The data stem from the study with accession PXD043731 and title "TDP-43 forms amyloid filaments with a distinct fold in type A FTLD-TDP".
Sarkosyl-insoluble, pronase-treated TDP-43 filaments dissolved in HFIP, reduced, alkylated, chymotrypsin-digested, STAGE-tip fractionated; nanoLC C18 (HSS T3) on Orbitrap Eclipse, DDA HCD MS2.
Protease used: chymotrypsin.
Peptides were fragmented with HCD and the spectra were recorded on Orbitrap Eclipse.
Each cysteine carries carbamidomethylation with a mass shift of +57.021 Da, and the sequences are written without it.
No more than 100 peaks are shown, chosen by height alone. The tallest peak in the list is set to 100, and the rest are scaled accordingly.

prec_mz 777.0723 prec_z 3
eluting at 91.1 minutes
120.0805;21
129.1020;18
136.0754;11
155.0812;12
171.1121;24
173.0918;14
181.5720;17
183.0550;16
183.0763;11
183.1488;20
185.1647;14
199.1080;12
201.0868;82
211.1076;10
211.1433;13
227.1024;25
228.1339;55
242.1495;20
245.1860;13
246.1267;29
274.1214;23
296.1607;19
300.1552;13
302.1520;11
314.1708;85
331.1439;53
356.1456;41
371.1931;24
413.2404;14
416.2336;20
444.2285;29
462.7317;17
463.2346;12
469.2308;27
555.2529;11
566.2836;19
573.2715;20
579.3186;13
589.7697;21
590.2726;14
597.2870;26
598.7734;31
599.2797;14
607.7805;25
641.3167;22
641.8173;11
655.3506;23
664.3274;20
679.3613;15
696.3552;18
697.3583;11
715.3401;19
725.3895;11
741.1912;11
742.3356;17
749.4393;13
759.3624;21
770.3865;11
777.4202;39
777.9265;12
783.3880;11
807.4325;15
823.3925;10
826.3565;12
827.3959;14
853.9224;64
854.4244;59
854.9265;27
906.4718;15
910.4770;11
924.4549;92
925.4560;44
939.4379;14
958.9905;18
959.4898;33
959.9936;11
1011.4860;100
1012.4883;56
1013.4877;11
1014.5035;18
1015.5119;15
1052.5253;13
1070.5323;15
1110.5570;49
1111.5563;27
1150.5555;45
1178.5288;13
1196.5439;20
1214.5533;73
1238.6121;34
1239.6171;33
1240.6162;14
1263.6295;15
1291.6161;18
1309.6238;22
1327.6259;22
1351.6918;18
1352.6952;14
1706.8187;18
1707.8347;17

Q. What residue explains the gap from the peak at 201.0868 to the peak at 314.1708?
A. Observed difference: 113.0840. Matching residue: leucine or isoleucine (L/I). Residue mass: 113.0841.

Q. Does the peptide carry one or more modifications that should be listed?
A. No, none.

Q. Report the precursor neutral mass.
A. 2328.195 Da = 3 × (m/z − 1.00728).

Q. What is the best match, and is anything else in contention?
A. EALVPLPEEIQVSPGDTEIHR
Reliability: firm, 99%

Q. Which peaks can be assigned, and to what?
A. 173.0918 -> a2 | 183.0763 -> b2-H2O | 201.0868 -> b2 | 296.1607 -> b3-H2O | 314.1708 -> b3 | 356.1456 -> internal PEE | 371.1931 -> internal EIQ | 413.2404 -> b4 | 462.7317 -> y8^2+ | 463.2346 -> y8^2+ isotope | 469.2308 -> internal LPEE | 566.2836 -> internal PLPEE | 597.2870 -> internal PEEIQ | 655.3506 -> y5 | 696.3552 -> internal PEEIQV | 697.3583 -> internal PEEIQV isotope | 770.3865 -> y6 | 827.3959 -> y7 | 853.9224 -> y15^2+ | 854.4244 -> y15^2+ isotope | 854.9265 -> y15^2+ 2nd isotope | 924.4549 -> y8 | 925.4560 -> y8 isotope | 958.9905 -> y17^2+ | 959.4898 -> y17^2+ isotope | 959.9936 -> y17^2+ 2nd isotope | 1011.4860 -> y9 | 1012.4883 -> y9 isotope | 1013.4877 -> y9 2nd isotope | 1110.5570 -> y10 | 1111.5563 -> y10 isotope | 1238.6121 -> y11 | 1239.6171 -> y11 isotope | 1240.6162 -> y11 2nd isotope | 1351.6918 -> y12 | 1352.6952 -> y12 isotope | 1706.8187 -> y15 | 1707.8347 -> y15 isotope